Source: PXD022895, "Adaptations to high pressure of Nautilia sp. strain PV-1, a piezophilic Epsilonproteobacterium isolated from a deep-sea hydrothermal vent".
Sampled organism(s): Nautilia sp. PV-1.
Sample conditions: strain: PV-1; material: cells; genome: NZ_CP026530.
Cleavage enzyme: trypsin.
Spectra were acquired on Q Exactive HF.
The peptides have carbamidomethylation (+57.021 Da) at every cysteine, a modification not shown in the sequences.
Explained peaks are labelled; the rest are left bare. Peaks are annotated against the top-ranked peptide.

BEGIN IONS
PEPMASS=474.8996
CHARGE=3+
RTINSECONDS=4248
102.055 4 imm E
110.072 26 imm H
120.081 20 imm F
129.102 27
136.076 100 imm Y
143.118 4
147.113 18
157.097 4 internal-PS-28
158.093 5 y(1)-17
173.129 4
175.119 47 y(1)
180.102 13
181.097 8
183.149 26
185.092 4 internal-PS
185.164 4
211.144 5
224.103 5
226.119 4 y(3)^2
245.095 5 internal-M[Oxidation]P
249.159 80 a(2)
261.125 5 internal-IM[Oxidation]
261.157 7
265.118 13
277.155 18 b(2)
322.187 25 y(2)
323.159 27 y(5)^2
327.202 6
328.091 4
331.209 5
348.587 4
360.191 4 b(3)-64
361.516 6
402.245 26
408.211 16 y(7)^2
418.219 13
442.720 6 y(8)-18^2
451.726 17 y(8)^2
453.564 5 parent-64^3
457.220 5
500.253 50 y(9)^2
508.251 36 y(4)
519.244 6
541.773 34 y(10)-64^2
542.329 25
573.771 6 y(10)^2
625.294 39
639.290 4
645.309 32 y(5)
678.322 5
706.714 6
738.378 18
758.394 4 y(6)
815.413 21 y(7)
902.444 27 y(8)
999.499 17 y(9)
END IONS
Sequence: YIM[Oxidation]PSGLHGEFR, probability 99%
Modifications: oxidation on M3; Matched intensity: 68%; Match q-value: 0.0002; Protein match: Methyl-accepting chemotaxis sensory transducer (NAMH_0656, B9L8W0); Location: 126-137; Neutral mass: 1421.677 Da; Order not fixed by the main ion series: Y1-I2